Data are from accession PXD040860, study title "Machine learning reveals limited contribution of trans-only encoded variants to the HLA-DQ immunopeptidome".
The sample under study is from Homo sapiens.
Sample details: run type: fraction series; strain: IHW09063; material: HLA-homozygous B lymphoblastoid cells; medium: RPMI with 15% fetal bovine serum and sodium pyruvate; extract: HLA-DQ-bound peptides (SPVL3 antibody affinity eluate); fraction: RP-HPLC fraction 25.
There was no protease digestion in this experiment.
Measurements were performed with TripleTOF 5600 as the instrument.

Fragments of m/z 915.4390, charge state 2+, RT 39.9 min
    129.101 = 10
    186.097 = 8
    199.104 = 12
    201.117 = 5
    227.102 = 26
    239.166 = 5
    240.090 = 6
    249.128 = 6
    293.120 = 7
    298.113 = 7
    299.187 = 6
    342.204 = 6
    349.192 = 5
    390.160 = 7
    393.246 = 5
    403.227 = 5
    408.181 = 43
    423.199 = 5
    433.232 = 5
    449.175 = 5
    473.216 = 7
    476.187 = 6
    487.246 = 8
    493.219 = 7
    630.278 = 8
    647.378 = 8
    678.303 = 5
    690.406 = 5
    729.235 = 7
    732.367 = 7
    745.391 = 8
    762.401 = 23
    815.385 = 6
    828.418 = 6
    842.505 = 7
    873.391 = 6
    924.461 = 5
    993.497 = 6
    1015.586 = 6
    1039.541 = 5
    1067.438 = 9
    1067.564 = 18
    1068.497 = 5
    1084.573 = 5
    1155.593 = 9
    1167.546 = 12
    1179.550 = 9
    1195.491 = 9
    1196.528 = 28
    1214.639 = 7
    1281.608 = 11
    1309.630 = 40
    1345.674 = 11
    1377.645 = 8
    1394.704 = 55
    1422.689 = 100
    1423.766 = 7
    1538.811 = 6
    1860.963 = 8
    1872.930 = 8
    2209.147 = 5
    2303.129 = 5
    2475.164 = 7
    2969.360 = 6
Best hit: RVFIMDSCDELIPEY
Confidence in the match: 0.90
Modifications: none
Molecular formula: C81H124N18O26S2
Calculated monoisotopic mass: 1828.8376 Da
Precursor error: +14.1 ppm
Intensity explained: 47%
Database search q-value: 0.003
Residues whose order the peaks leave open: R1-M5, S7-E10, P13-Y15
Labelled peaks: 293.120 y2-H2O | 390.160 y3-H2O | 408.181 y3 | 647.378 b5 | 745.391 b6-NH3 | 762.401 b6 | 1068.497 y9 | 1196.528 b10 | 1281.608 a11 | 1309.630 b11 | 1394.704 a12 | 1422.689 b12